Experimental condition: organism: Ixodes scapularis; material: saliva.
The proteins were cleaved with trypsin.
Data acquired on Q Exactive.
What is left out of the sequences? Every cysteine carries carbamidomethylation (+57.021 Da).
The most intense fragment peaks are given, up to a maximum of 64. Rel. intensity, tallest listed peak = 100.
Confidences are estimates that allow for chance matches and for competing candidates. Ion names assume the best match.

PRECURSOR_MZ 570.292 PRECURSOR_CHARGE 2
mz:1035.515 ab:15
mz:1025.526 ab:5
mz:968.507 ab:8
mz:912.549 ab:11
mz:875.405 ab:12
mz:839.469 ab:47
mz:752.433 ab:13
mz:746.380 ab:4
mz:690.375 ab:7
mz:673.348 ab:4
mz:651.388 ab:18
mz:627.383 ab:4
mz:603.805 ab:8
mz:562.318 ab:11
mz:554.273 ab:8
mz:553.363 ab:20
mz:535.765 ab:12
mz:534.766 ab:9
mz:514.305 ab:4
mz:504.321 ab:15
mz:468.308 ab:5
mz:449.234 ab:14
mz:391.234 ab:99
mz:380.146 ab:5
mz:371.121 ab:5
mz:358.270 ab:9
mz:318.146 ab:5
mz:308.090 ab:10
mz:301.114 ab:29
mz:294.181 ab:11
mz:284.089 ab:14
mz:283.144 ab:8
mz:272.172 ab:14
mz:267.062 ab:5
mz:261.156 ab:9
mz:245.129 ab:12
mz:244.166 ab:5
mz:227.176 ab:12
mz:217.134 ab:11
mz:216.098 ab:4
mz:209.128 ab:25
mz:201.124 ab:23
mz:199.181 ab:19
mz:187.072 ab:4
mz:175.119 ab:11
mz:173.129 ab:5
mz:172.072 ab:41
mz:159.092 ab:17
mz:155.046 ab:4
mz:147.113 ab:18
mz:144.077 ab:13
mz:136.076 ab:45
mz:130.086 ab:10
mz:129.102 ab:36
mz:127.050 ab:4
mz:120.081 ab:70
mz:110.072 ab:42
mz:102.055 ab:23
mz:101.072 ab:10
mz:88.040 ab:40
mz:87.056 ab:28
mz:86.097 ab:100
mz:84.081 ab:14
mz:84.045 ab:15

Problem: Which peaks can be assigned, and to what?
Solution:
y(1) +K	147.11
y(2) +F	294.18
y(3) +P	391.23
y(4) +L	504.32
y(5) +F	651.39
y(6) +T	752.43
y(7) +S	839.47
y(8) +E	968.51
y(9) +G	1025.53
b(2) +NG	172.07
b(3) +E	301.11
y(1)-H2O	129.10
y(1)-NH3	130.09
b(2)-NH3	155.05
b(3)-NH3	284.09
b(4)-NH3	371.12
a(1)	87.06
a(2)	144.08
GE internal	187.07
PF-CO internal	217.13
PF internal	245.13
imm E-H2O	84.05
imm K-NH3	84.08
imm L/I	86.10
imm E	102.06
imm F	120.08

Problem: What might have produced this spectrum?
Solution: NGESTFLPFK [almost certain, 99%]

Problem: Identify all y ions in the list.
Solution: y1, y2, y3, y4, y5, y6, y7, y8 and y9.

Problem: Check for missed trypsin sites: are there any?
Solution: None.

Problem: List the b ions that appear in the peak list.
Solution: b2 and b3.

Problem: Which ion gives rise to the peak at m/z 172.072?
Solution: You are looking at b(2) at m/z 172.072, which corresponds to the first 2 residues (NG), charge 1+.